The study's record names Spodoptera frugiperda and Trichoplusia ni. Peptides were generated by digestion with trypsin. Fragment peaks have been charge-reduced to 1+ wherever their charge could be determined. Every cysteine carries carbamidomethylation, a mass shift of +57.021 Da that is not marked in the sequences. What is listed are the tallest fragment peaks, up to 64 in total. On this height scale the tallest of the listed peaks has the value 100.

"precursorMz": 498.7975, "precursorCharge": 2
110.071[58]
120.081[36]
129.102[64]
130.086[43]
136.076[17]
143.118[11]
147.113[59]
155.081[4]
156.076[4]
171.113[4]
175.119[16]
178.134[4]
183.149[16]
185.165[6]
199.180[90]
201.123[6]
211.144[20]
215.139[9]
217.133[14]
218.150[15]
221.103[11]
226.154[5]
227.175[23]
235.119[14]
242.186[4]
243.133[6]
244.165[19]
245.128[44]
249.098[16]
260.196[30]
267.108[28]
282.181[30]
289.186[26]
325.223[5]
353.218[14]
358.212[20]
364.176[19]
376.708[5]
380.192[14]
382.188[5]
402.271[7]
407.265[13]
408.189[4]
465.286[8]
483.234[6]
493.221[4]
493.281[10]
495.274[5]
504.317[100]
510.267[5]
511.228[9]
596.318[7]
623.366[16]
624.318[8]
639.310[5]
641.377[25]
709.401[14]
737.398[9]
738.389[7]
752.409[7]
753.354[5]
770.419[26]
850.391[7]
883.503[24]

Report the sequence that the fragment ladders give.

For precursor m/z 498.7975 and charge 2+: neutral mass 995.580 Da.

Reading the y ions from the C-terminus, with water plus a proton (19.018) as the start:
y1 147.113: +128.095 = K
y2 260.196: +113.083 = L/I
y3 407.265: +147.069 = F
y4 504.317: +97.052 = P
y5 641.377: +137.060 = H
y6 770.419: +129.042 = E
y7 883.503: +113.084 = L/I
Last y -> MH+ (whole peptide): 113.08 = L/I

b ladder, read from the N-terminal end, beginning with a proton (1.007):
b2 227.175: +226.168 = a gap consistent with L/I + L/I
b4 493.281: +266.106 = a mass that would fit E + H
b6 737.398: +244.117 = a mass that would fit F + P, or L/I + M
Delta mass, final b ion to full peptide (MH+ minus water): 241.18 = a mass that would fit K + L/I

The match is LLEHPFIK (calculated mass 995.580 Da). The masses do not tell L from I, so that choice is not read from the ladders.

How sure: 99%
Explained peaks:
y4: 504.317
a2: 199.180
y1-H2O: 129.102
y1: 147.113
immonium H: 110.071
internal-PF: 245.128
y1-NH3: 130.086
immonium F: 120.081
y2: 260.196
internal-EH: 267.108
y6: 770.419
y5: 641.377
y7: 883.503
b2: 227.175
internal-PFI: 358.212
internal-EH-H2O: 249.098
internal-PF-CO: 217.133
internal-HP: 235.119
a6: 709.401
internal-LEH: 380.192
y3: 407.265
b4: 493.281
b6: 737.398
internal-LE-CO: 215.139
internal-EHPF: 511.228
y6-H2O: 752.409
internal-LE: 243.133
internal-HPFI: 495.274
y6-H2O²⁺: 376.708
internal-HPF: 382.188
y2-H2O: 242.186